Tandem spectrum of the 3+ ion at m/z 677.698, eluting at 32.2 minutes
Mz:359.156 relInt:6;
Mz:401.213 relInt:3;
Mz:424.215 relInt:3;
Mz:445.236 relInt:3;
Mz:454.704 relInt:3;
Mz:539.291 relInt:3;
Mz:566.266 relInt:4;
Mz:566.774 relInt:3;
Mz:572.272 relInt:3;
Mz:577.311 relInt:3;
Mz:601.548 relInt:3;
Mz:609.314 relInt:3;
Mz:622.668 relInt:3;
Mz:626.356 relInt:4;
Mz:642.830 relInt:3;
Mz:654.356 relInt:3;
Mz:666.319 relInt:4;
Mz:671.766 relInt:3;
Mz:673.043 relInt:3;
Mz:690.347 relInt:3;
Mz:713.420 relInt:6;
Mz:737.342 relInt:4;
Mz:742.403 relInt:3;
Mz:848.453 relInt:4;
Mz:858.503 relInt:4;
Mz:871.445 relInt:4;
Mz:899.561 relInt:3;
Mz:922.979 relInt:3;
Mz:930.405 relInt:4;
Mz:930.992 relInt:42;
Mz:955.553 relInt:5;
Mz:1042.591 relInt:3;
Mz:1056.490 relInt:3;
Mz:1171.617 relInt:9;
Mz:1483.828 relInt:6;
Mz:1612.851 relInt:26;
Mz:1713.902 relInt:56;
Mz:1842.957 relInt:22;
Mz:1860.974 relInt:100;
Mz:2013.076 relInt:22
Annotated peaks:
y7+: 713.42
y9+ +GK[+57.0215]: 955.55
y10+ +S: 1042.59
y11+ +E: 1171.62
y14+ +QAL: 1483.83
y14++: 742.40
y15+ +E: 1612.85
y16+ +T: 1713.90
y17+ +F: 1860.97
y17++: 930.99
y11-H2O++: 577.31
y16-H2O++: 848.45
y17-H2O+: 1842.96
b4-H2O+: 401.21
int(TEQ): 359.16
Rank 1: AVFTEQALESGK[+57.0215]PAAVVEK
Confidence: possible
Close rivals: none close
Measured neutral mass: 2030.072 Da

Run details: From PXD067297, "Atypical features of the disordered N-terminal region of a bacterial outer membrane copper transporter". Sample organism: Caulobacter vibrioides NA1000. Sample details: strain: NA1000; medium: PYE. The protein sample was treated with trypsin for digestion. Instrument used: timsTOF Pro.